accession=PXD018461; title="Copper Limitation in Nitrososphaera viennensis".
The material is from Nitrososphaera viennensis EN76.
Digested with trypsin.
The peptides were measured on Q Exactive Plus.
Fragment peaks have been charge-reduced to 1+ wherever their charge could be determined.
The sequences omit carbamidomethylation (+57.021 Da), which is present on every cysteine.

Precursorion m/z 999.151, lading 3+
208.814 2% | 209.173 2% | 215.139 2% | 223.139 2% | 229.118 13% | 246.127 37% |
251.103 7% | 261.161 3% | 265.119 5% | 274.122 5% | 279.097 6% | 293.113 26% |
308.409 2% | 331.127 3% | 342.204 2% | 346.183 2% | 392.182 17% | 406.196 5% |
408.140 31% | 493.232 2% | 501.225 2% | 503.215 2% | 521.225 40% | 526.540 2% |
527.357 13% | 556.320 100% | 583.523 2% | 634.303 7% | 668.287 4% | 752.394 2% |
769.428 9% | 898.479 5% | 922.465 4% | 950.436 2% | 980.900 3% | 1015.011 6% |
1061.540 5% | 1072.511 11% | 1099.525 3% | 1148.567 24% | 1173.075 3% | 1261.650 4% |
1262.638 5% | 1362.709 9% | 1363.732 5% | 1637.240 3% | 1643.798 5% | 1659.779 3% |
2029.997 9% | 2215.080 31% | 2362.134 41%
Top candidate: IDYELFADGQSLGSHTLSYENVPLNGR
Probability: 99%
Alternative assignments: none
Modified residues: none; Molecular formula: C132H199N35O45; Monoisotopic mass: 2994.4359 Da; Bond coverage: 17 of 26; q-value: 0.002; From protein: Late embryogenesis abundant protein LEA-2 subgroup domain-containing protein (NVIE_013120, A0A060HQV1); Protein's organism: Nitrososphaera viennensis; Precursor neutral mass: 2994.431 Da
Ion assignments: y3 (346.183), y5 (556.320), y7 (769.428), y8 (898.479), y9 (1061.540), y10 (1148.567), y11 (1261.650), y12 (1362.709), y15 (1643.798), y17++ (922.465), y19++ (1015.011), y20++ (1072.511), y21 (2215.080), y22 (2362.134), b2 (229.118), b3 (392.182), b4 (521.225), b5 (634.303), y7-NH3 (752.394), y21-NH3++ (1099.525), y22-NH3++ (1173.075), b4-H2O (503.215), a4 (493.232), int. TL (215.139), int. SY (251.103), int. LF (261.161), int. YE-CO (265.119), int. DY (279.097), int. YE (293.113), int. YEL (406.196), int. DYE (408.140)